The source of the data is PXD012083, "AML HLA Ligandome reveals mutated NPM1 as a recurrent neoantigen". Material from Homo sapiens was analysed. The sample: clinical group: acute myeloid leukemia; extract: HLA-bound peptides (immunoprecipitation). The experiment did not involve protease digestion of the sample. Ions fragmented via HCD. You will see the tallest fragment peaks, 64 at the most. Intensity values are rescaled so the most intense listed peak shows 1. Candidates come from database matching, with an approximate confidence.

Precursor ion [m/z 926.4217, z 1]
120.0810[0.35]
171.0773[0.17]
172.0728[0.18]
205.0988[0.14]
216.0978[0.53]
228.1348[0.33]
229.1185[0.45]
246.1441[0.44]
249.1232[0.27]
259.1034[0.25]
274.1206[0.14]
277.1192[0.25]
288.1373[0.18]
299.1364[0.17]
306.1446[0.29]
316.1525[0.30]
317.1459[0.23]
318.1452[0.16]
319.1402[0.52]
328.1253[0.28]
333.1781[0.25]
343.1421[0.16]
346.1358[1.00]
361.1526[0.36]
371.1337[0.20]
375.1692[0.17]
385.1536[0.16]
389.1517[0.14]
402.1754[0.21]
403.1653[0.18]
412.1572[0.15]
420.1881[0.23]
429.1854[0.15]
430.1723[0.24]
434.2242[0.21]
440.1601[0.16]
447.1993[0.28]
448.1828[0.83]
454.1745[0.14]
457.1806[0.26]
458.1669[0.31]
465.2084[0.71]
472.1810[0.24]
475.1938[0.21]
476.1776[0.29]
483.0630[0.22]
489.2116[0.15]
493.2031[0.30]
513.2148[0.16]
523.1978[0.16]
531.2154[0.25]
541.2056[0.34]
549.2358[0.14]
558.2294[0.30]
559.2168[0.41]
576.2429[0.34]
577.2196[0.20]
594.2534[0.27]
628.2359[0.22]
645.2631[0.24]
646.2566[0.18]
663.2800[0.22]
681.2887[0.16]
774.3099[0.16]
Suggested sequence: SSNGFTSQV
Estimated confidence: 0.99
Not ruled out: -
Matched intensity: 42%
Bond coverage: 4 of 8
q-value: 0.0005
Protein: ETS-related transcription factor Elf-1 (ELF1, P32519)
Protein's organism: Homo sapiens
Measured neutral mass: 925.414 Da
Order not fixed by the main ion series: S1-G4, Q8-V9
Fragment assignments: 246.1441 = y2; 333.1781 = y3; 434.2242 = y4; 346.1358 = b4; 493.2031 = b5; 594.2534 = b6; 681.2887 = b7; 228.1348 = y2-H2O; 328.1253 = b4-H2O; 475.1938 = b5-H2O; 476.1776 = b5-NH3; 576.2429 = b6-H2O; 577.2196 = b6-NH3; 663.2800 = b7-H2O; 465.2084 = a5; 259.1034 = internal SNG; 299.1364 = internal TSQ-H2O; 306.1446 = internal GFT; 317.1459 = internal TSQ; 319.1402 = internal NGF; 420.1881 = internal NGFT; 120.0810 = imm. F